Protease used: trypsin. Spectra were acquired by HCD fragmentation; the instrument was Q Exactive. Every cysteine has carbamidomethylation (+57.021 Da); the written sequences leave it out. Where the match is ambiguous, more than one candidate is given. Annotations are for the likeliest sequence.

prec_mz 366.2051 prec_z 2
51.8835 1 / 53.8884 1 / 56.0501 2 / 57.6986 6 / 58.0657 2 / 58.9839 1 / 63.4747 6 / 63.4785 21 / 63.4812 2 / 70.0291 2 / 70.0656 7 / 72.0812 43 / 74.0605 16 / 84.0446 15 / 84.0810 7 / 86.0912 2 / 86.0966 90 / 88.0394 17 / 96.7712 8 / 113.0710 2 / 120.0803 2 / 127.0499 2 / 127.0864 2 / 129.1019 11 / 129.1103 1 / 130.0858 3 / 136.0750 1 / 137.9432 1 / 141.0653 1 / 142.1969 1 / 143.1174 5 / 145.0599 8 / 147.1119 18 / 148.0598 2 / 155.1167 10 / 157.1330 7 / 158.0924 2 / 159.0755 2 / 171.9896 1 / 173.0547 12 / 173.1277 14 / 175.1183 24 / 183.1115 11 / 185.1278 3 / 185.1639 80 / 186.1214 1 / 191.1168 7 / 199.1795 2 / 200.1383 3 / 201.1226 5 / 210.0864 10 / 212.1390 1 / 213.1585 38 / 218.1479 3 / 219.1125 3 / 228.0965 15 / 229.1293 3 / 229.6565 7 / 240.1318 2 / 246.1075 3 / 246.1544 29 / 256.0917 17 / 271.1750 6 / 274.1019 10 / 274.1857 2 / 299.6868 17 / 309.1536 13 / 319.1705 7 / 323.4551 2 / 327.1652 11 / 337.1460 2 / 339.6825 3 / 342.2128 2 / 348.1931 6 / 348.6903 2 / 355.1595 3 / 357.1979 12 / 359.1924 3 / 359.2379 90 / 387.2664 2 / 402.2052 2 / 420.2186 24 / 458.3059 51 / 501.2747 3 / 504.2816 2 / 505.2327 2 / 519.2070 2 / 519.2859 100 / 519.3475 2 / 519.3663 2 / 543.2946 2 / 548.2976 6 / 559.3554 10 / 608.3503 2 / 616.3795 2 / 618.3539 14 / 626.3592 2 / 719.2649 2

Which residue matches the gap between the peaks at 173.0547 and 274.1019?
The distance between the peaks is 101.0472, which fits the residue mass of threonine (T), 101.0477.

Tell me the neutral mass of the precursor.
The neutral mass is 730.396 Da, from (m/z − 1.00728) × 2.

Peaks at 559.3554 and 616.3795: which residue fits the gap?
Difference 57.0241, in line with glycine (G) (residue mass 57.0215).

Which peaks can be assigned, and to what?
359.2379 y3
86.0966 immonium L/I
185.1639 internal-VI-28
458.3059 y4
72.0812 immonium V
213.1585 internal-VI
246.1544 y2
175.1183 y1
88.0394 a1
256.0917 b3-18
299.6868 y6-18^2
74.0605 immonium T
173.1277 internal-TV-28
357.1979 parent-18^2
173.0547 b2
183.1115 internal-TV-18
274.1019 b3
559.3554 y5
145.0599 a2
157.1330 internal-IA-28
229.6565 y4^2
271.1750 y5-18^2
201.1226 internal-TV
355.1595 b4-18
246.1075 a3
185.1278 internal-IA
229.1293 y2-17
616.3795 y6
159.0755 internal-GT
158.0924 y1-17
342.2128 y3-17
141.0653 internal-GT-18

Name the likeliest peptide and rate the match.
{"DGTVIAR": 0.99}

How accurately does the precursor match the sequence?
m/z (calc) = 366.2060; error = -2.3 ppm.

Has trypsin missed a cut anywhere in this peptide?
No site was missed.

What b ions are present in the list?
b2 and b3.

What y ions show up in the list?
y1, y2, y3, y4, y5 and y6.